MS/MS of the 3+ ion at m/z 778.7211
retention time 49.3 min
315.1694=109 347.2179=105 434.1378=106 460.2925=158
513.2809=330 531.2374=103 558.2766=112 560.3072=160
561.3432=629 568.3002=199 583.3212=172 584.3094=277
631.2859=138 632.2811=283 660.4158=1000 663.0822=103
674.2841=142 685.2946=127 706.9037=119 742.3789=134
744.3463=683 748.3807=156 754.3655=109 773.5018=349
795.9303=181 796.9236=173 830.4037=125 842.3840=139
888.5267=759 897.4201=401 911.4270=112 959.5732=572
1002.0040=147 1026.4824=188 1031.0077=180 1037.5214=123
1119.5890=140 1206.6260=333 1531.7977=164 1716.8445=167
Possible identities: {"AQLEAAC[+57.0215]PSTVSC[+57.0215]ADIVTLATR": 0.90}
PTMs: carbamidomethylation on C7 and carbamidomethylation on C13
Molecular formula: C96H164N28O35S2
Monoisotopic mass: 2333.1355 Da
Precursor error: +2.5 ppm
From protein: Peroxidase 57 (PER57, Q43729)
Neutral mass: 2333.141 Da
Residues the ladder does not order: A1-A5, P8-V11, L19-R22
What each peak is:
434.1378 → internal SC[+57.0215]AD
460.2925 → y4
513.2809 → b5
560.3072 → y10(2+)
561.3432 → y5
584.3094 → b6
632.2811 → internal PSTVSC[+57.0215]
660.4158 → y6
744.3463 → b7
773.5018 → y7
795.9303 → y15(2+)
888.5267 → y8
959.5732 → y9
1119.5890 → y10
1206.6260 → y11

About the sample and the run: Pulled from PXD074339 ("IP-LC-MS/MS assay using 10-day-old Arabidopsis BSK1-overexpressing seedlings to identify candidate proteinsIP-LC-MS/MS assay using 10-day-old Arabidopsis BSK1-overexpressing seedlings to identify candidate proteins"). Organism of origin: Arabidopsis thaliana. Recorded for this sample: material: seedlings; time: 10 days; extract: anti-GFP immunoprecipitation. The digesting enzyme was trypsin. These are CID spectra acquired on timsTOF Pro.